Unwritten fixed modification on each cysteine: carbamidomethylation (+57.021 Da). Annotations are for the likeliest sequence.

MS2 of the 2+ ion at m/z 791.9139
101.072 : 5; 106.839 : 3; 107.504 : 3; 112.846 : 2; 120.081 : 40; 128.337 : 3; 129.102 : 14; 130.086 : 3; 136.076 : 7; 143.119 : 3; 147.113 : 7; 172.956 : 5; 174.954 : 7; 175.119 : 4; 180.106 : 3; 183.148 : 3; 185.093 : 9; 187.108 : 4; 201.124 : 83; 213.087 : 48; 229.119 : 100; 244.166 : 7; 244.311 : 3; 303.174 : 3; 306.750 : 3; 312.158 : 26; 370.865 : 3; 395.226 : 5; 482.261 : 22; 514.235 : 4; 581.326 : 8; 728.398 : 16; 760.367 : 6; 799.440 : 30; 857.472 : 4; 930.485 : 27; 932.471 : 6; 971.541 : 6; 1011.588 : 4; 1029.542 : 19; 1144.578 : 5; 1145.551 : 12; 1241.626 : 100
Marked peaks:
  120.081 immonium F
  129.102 y(1)-H2O
  130.086 y(1)-NH3
  147.113 y(1)
  185.093 int PD-CO
  187.108 int VS
  201.124 a(2)
  213.087 int PD
  229.119 b(2)
  312.158 int PDV
  395.226 y(3)
  482.261 y(4)
  514.235 int PDVMA
  581.326 y(5)
  728.398 y(6)
  799.440 y(7)
  930.485 y(8)
  1029.542 y(9)
  1144.578 y(10)
  1241.626 y(11)
Putative IDs:
1. DILPDVMAFVSFTK	99%
Modified residues: none | Explained intensity: 85% | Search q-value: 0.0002 | Species: Trypanosoma brucei | Precursor neutral mass: 1581.813 Da | Order not shown by the fragments: D1-I2, F12-T13

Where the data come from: The material is from Trypanosoma brucei. Digested with trypsin. Instrument used: Q Exactive. Peaks come from MaxQuant's processed lists, in which most multiply charged fragments are given as 1+.